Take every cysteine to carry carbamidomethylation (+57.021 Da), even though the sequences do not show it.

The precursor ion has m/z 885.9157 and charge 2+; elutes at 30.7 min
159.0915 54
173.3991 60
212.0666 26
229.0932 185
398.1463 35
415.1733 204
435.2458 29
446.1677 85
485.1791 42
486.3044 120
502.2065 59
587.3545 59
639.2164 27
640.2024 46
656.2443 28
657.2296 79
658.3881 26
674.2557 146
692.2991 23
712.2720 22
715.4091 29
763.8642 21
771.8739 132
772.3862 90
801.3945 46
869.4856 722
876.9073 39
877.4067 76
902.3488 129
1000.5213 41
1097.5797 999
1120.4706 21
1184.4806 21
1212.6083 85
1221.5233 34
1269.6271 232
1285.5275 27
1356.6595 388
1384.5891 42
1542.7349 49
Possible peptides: {"NNWSGDPMPGGATPTLR": "secure"}
Elemental formula: C75H115N23O25S
Mass error: +0.8 ppm
Cleavages seen: 11 of 16
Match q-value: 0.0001
Protein match: LysM domain protein (FEAC_27610, A0A0D8FQV6)
Position in protein: 33-49
Protein's organism: Ferrimicrobium acidiphilum
Stretches of unproven order: P9-G10, P14-R17
Fragment ions: 159.0915 = imm W, 212.0666 = b2-NH3, 229.0932 = b2, 398.1463 = b3-NH3, 415.1733 = b3, 435.2458 = y9(2+), 446.1677 = internal WSGD, 485.1791 = b4-NH3, 486.3044 = y4, 502.2065 = b4, 587.3545 = y5, 656.2443 = b6-H2O, 657.2296 = b6-NH3, 658.3881 = y6, 674.2557 = b6, 715.4091 = y7, 771.8739 = y15(2+), 869.4856 = y9, 876.9073 = p-H2O(2+), 877.4067 = p-NH3(2+), 902.3488 = b8, 1000.5213 = y10, 1097.5797 = y11, 1184.4806 = b12, 1212.6083 = y12, 1269.6271 = y13, 1285.5275 = b13, 1356.6595 = y14, 1542.7349 = y15

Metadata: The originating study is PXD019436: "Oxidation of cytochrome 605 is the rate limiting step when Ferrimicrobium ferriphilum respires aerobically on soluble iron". Species of origin: Ferrimicrobium acidiphilum DSM 19497. Sample conditions: run type: fraction series; strain: DSM 19497; material: cells; fraction: basic reverse phase fraction 08. The proteins were cleaved with trypsin. Measured on Orbitrap Fusion (HCD).